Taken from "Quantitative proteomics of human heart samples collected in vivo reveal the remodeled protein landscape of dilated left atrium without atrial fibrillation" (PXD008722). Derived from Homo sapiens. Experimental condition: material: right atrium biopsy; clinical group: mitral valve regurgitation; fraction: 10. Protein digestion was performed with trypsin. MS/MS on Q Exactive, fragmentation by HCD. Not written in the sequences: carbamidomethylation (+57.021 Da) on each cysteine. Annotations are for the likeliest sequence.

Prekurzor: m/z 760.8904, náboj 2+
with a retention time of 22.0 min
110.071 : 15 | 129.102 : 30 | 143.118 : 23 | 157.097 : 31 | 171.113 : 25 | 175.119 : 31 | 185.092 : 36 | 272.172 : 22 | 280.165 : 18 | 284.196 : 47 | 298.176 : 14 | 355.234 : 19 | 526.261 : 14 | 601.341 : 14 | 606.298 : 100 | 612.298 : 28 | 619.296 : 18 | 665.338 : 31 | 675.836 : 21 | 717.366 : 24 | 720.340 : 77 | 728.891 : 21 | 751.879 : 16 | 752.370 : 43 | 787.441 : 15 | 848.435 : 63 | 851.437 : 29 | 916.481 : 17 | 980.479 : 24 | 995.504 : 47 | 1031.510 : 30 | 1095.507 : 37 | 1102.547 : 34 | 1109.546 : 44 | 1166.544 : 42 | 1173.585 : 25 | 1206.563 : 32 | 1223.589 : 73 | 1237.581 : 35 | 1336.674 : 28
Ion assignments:
mz,ion
175.12,y1 +R
665.34,y6
851.44,y8 +SV
980.48,y9 +E
1095.51,y10 +D
1166.54,y11 +A
1237.58,y12 +A
619.30,y12(2+)
675.84,y13(2+) +L
171.11,b2 +GI
284.20,b3 +L
355.23,b4 +A
601.34,y6-CH4SO
787.44,y8-CH4SO
916.48,y9-CH4SO
1031.51,y10-CH4SO
1102.55,y11-CH4SO
1173.59,y12-CH4SO
143.12,a2
728.89,precursor-CH4SO(2+)
751.88,precursor-H2O(2+)
752.37,precursor-NH3(2+)
Top candidate: GILAADESVGSM(+15.99)AKR (probable)
Formula: C62H109N19O23S
Precursor error: -0.1 ppm
Protein: Fructose-bisphosphate aldolase C (ALDOC, P09972)
Protein's organism: Homo sapiens
Apparently also in the isolation window: SPINNFKNPNYGR, charge 2, m/z 760.88; its peaks: b2 185.09, b3 298.18, b5 526.26, y5 606.30, y6 720.34, y7 848.44, y8 995.50, y9 1109.55, y10 1223.59, y11 1336.67